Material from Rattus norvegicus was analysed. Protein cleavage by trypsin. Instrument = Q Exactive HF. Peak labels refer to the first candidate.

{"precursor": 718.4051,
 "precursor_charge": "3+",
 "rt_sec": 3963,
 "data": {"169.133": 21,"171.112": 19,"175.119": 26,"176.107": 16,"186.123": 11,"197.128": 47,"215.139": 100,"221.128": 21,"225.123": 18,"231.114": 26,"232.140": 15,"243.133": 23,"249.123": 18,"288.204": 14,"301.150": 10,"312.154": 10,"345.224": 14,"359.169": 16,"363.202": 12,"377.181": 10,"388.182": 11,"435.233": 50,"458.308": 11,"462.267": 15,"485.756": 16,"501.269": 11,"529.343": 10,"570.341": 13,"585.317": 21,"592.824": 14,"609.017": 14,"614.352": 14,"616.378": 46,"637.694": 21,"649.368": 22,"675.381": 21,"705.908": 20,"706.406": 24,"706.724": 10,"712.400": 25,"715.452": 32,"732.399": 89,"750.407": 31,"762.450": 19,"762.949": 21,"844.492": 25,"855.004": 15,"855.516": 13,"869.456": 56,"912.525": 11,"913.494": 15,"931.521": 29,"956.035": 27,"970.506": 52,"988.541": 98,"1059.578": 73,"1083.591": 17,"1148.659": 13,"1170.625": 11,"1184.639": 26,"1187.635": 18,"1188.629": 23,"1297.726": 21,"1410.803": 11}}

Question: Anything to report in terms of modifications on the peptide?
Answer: None to report.

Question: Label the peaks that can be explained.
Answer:
175.119 → y1
363.202 → y3
462.267 → y4
675.381 → y6
732.399 → y7
869.456 → y8
435.233 → y8++
970.506 → y9
485.756 → y9++
1083.591 → y10
1184.639 → y11
592.824 → y11++
1297.726 → y12
649.368 → y12++
1410.803 → y13
705.908 → y13++
762.450 → y14++
855.004 → y16++
912.525 → y17++
956.035 → y18++
637.694 → y18+++
243.133 → b2
225.123 → b2-H2O
312.154 → b3-H2O
215.139 → a2
712.400 → parent-H2O+++
186.123 → int. GK
301.150 → int. DGK
388.182 → int. SDGK
706.406 → y13++ isotope
762.949 → y14++ isotope

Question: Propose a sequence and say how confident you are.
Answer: ELSDGKLILTLTHGNVVSTR - almost certain, 99%